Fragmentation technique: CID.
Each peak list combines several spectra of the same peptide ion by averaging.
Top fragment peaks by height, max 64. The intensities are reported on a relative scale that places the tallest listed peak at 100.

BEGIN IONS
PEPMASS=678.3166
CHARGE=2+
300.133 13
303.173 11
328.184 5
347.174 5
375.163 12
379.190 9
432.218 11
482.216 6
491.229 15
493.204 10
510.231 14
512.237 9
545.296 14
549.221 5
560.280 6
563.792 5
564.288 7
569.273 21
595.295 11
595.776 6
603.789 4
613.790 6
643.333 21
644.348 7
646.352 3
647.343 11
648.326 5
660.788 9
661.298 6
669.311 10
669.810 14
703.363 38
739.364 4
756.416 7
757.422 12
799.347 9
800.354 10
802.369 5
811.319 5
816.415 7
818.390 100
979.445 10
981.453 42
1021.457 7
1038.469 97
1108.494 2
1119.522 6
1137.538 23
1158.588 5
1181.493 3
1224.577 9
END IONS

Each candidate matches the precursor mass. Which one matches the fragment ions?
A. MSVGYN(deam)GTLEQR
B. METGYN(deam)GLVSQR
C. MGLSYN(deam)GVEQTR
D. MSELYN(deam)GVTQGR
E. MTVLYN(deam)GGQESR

A fits best. The counts of b and y ions that match are 14 for A, 3 for B, 2 for C, 4 for D and 2 for E.

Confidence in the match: 0.99
Fragment annotation:
818.390 y(7)
1038.469 y(9)
981.453 y(8)
703.363 y(6)
1137.538 y(10)
569.273 y(10)(2+)
491.229 y(8)(2+)
545.296 y(4)
300.133 b(3)-18
375.163 b(4)
432.218 y(3)
303.173 y(2)
1224.577 y(11)
1119.522 y(10)-18
347.174 a(4)
811.319 b(8)
603.789 y(11)-18(2+)
1181.493 b(11)